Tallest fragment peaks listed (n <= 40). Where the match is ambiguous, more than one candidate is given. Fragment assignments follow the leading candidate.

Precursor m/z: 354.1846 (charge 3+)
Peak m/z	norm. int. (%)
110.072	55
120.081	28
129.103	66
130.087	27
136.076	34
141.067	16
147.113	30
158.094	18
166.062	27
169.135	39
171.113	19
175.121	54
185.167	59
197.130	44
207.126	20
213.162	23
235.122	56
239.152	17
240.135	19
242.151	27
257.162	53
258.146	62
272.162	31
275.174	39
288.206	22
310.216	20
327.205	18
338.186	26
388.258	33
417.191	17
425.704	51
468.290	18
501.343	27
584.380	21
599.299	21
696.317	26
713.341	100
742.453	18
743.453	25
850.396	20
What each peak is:
713.341 → y5
110.072 → immonium H
175.121 → y1
425.704 → y6++
136.076 → immonium Y
120.081 → immonium F
696.317 → y5-NH3
338.186 → y2
599.299 → y4
850.396 → y6
158.094 → y1-NH3
417.191 → y6-NH3++
Potential peptides: {"IPHNNFYR": "99%"}
Intensity explained: 34%
Source protein: Monoacylglycerol lipase ABHD6 (ABHD6, Q9BV23)
Protein positions: 237-244
Neutral mass: 1059.532 Da

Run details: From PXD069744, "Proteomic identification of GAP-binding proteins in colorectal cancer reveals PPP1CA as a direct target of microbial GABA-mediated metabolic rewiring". The sample derives from Homo sapiens. Conditions of this sample: strain: RKO; material: cell lysate; health: colorectal cancer; treatment: glyceraldehyde 3-phosphate. Enzyme used for proteolysis: trypsin. Data were collected with HCD fragmentation on Orbitrap Fusion Lumos.